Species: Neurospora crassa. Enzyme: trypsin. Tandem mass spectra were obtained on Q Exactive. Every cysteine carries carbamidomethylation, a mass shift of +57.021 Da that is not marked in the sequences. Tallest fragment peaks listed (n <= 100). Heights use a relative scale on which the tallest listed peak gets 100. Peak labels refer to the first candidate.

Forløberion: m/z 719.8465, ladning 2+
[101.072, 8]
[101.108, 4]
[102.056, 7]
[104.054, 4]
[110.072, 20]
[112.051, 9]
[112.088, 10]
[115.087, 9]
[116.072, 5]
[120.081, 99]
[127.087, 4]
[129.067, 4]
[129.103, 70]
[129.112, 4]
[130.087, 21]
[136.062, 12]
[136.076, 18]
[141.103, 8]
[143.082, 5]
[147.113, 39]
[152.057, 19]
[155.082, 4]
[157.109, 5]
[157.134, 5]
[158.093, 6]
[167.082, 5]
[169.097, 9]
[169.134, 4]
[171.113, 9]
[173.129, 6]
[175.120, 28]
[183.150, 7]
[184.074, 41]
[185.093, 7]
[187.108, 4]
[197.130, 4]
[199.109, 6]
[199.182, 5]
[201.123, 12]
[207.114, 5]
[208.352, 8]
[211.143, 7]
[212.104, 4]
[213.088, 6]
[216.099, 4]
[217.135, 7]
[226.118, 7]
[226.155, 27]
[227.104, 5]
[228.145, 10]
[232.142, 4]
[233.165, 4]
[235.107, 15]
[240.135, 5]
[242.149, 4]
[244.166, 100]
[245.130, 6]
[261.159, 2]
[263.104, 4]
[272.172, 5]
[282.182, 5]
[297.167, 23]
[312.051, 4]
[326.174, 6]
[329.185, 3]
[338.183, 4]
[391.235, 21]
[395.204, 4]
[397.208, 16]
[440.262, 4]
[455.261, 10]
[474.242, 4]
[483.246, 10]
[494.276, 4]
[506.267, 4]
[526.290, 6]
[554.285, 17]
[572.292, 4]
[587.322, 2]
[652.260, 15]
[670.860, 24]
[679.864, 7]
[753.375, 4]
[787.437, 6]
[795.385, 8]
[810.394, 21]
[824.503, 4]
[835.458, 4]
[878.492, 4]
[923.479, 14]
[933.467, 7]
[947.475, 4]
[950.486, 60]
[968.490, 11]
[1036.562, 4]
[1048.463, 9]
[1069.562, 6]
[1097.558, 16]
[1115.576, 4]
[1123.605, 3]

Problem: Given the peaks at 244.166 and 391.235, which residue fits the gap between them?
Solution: Delta = 147.069; match: phenylalanine (F) (residue mass 147.068).

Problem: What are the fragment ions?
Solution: 147.113 is y1; 244.166 is y2; 391.235 is y3; 506.267 is y4; 787.437 is y7; 228.145 is b2; 652.260 is b5; 1048.463 is b9; 129.103 is y1-18; 130.087 is y1-17; 226.155 is y2-18; 297.167 is b3-98; 483.246 is b4-98; 554.285 is b5-98; 326.174 is b6-98(2+); 835.458 is b8-98; 950.486 is b9-98; 1097.558 is b10-98; 129.112 is a1; 670.860 is prec-98(2+); 141.103 is internal-AP-28; 169.097 is internal-AP; 183.150 is internal-PL-28; 211.143 is internal-PL; 217.135 is internal-FP-28; 235.107 is internal-DF-28; 245.130 is internal-FP; 263.104 is internal-DF; 282.182 is internal-APL; 397.208 is internal-PLAD; 101.108 is imm. K; 112.088 is imm. R-17; 120.081 is imm. F

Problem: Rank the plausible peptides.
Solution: RAS(+79.97)WAPLADFPK
Confidence: secure, 99%

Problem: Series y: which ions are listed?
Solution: y1, y2, y3, y4 and y7.

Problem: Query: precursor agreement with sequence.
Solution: We calculate m/z 719.8476, so the error is -1.5 ppm.